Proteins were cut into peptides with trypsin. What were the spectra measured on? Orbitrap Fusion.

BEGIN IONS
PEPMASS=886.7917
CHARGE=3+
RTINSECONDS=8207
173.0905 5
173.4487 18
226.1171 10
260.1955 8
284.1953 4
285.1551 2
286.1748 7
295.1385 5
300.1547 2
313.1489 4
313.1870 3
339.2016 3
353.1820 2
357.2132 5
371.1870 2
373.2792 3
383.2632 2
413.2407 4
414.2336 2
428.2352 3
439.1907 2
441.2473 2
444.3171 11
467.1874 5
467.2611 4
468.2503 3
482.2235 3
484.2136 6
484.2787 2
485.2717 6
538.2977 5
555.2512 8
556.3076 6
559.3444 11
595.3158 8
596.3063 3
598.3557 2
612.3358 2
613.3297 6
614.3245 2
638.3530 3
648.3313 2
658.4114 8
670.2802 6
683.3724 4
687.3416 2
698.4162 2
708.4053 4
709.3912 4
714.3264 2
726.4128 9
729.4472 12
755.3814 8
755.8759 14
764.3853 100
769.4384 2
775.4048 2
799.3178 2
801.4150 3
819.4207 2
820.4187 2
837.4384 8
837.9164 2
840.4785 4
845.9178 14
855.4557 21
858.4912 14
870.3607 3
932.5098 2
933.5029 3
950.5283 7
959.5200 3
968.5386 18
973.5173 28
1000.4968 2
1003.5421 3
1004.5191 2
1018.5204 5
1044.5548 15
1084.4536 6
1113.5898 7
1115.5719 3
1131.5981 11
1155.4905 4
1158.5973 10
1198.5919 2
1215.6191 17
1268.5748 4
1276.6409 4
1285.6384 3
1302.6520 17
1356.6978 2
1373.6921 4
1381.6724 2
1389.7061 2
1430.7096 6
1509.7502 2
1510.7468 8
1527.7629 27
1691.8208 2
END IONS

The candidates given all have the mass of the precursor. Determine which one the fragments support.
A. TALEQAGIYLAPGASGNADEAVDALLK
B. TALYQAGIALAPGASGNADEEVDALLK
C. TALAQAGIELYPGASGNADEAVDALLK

Best fit: C

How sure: secure, 99%
Ions assigned: 173.0905 is b2 | 226.1171 is internal-PGA | 260.1955 is y2 | 286.1748 is b3 | 300.1547 is internal-GIE | 313.1489 is internal-PGAS | 313.1870 is internal-LAQ | 339.2016 is b4-H2O | 357.2132 is b4 | 373.2792 is y3 | 413.2407 is internal-GIEL | 444.3171 is y4 | 467.2611 is b5-H2O | 484.2136 is internal-PGASGN | 485.2717 is b5 | 538.2977 is b6-H2O | 556.3076 is b6 | 559.3444 is y5 | 595.3158 is b7-H2O | 596.3063 is b7-NH3 | 613.3297 is b7 | 658.4114 is y6 | 687.3416 is y14^2+ | 698.4162 is a8 | 708.4053 is b8-H2O | 709.3912 is b8-NH3 | 726.4128 is b8 | 729.4472 is y7 | 755.3814 is y16-H2O^2+ | 755.8759 is y16-NH3^2+ | 764.3853 is y16^2+ | 837.4384 is b9-H2O | 840.4785 is y8-H2O | 845.9178 is y17^2+ | 855.4557 is b9 | 858.4912 is y8 | 950.5283 is b10-H2O | 968.5386 is b10 | 973.5173 is y9 | 1044.5548 is y10 | 1113.5898 is b11-H2O | 1131.5981 is b11 | 1158.5973 is y11 | 1198.5919 is y12-NH3 | 1215.6191 is y12 | 1302.6520 is y13 | 1373.6921 is y14 | 1430.7096 is y15 | 1509.7502 is y16-H2O | 1510.7468 is y16-NH3 | 1527.7629 is y16